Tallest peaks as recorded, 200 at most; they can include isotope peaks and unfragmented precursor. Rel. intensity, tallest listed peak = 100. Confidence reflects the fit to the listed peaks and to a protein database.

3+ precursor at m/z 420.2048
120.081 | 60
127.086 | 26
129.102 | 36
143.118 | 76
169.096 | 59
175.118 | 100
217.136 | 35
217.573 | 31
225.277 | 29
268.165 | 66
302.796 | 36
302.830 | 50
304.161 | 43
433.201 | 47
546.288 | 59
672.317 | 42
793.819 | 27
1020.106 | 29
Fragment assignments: y1 175.118, y2 304.161, y3 433.201, y4 546.288
Candidates, best first:
1. KM(ox)WNHLEER	likely, 80%
2. KMW(ox)NHLEER	unlikely, 20%
Protein: peptidoglycan lytic exotransglycosylase (slt, B4EY49)
Protein's organism: Proteus mirabilis

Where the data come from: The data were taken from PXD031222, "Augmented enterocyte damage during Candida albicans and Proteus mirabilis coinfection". Species in the dataset: Candida albicans and Proteus mirabilis HI4320. The sample: strain: HI4320; medium: KBM cell culture medium; treatment: none (unconditioned medium); time: 5 h. Peptides were generated by digestion with trypsin. The peptides were measured on Q Exactive HF.